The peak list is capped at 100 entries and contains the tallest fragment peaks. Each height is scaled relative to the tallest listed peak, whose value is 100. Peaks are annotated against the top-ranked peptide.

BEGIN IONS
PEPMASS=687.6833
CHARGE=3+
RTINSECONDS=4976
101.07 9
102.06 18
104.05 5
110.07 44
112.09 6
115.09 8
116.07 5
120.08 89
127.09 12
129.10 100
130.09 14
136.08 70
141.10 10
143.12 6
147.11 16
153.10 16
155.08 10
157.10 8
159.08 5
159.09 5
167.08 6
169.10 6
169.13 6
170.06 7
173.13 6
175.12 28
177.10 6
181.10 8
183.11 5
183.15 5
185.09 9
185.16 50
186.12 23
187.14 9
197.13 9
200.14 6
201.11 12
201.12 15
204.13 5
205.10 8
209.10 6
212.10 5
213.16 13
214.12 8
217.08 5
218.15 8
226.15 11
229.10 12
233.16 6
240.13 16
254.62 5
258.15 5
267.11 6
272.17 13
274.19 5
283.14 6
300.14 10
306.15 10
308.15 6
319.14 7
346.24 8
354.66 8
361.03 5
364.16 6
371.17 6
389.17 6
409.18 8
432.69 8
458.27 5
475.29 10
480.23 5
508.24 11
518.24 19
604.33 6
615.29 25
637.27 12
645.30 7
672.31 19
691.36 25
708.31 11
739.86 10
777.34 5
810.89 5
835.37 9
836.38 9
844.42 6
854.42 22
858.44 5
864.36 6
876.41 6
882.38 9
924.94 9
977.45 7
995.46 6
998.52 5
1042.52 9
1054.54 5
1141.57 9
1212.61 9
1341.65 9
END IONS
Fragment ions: 102.06 (immonium E), 104.05 (immonium M), 110.07 (immonium H), 129.10 (y1-18), 130.09 (y1-17), 136.08 (immonium Y), 147.11 (y1), 185.16 (a2), 200.14 (y2-18), 201.12 (y2-17), 213.16 (b2), 218.15 (y2), 300.14 (internal-PMA), 346.24 (y3), 371.17 (internal-PMAA), 409.18 (internal-AAHE), 475.29 (y4), 604.33 (y5), 637.27 (internal-PMAAHE), 691.36 (y6), 739.86 (y13(2+)), 810.89 (y15(2+)), 854.42 (y7), 876.41 (y16(2+)), 924.94 (y17(2+)), 1054.54 (y9), 1141.57 (y10), 1212.61 (y11), 1341.65 (y12)
Candidates, best first:
#1 LVPMAAHEASSLYSEEKAK (confidence 99%)
PTMs: none | Intensity explained: 43% | Backbone bonds with an ion: 15 of 18 | Protein match: Tyrosine-protein phosphatase non-receptor type 23 (PTPN23, Q9H3S7) | Protein's organism: Homo sapiens | Measured neutral mass: 2060.028 Da

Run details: Material from Homo sapiens was analysed. Conditions of this sample: material: peripheral blood mononuclear cells; treatment: untreated control; extract: cytoplasmic proteins; method: LC-MS/MS, Q Exactive. Proteins were subjected to digestion with trypsin. Fragmentation by HCD.